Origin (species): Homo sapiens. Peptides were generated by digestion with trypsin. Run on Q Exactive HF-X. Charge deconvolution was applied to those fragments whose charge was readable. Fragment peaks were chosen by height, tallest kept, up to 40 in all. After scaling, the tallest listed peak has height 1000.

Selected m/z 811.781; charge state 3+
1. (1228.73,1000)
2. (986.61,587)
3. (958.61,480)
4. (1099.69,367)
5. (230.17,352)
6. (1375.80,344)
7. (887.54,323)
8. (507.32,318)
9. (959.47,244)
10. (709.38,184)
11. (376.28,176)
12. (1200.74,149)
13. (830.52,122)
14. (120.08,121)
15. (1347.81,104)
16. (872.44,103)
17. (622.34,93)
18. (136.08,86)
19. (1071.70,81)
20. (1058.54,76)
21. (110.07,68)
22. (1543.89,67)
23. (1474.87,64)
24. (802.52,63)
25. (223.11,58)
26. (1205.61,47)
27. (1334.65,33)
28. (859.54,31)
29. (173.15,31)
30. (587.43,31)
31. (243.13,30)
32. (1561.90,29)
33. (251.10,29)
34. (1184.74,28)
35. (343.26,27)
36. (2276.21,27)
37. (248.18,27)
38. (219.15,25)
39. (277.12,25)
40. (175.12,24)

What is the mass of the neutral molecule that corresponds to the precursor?
Neutral mass = 3 × (m/z − 1.00728) = 2432.321 Da.

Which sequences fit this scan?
{"(tmt)-K(tmt)NEGVIEFVSYSDMK(tmt)": "near certain"}

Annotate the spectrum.
immonium F = 120.08, immonium Y = 136.08, int SY-CO = 223.11, cleaved tag = 230.17, int IE = 243.13, int SY = 251.10, int EF = 277.12, y1 = 376.28, y2 = 507.32, b1 = 587.43, y3 = 622.34, y4 = 709.38, a3 = 802.52, b3 = 830.52, a4 = 859.54, y5 = 872.44, b4 = 887.54, a5 = 958.61, y6 = 959.47, b5 = 986.61, y7 = 1058.54, a6 = 1071.70, b6 = 1099.69, a7 = 1200.74, y8 = 1205.61, b7 = 1228.73, y9 = 1334.65, a8 = 1347.81, b8 = 1375.80, b9 = 1474.87, b10-H2O = 1543.89, b10 = 1561.90

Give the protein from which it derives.
Serine/arginine-rich splicing factor 4 (SRSF4, Q08170), residues 140 to 154.

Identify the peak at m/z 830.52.
The signal at m/z 830.52 is annotated b3: the first 3 residues (KNE), charge 1+.

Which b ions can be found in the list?
b1, b3, b4, b5, b6, b7, b8, b9 and b10.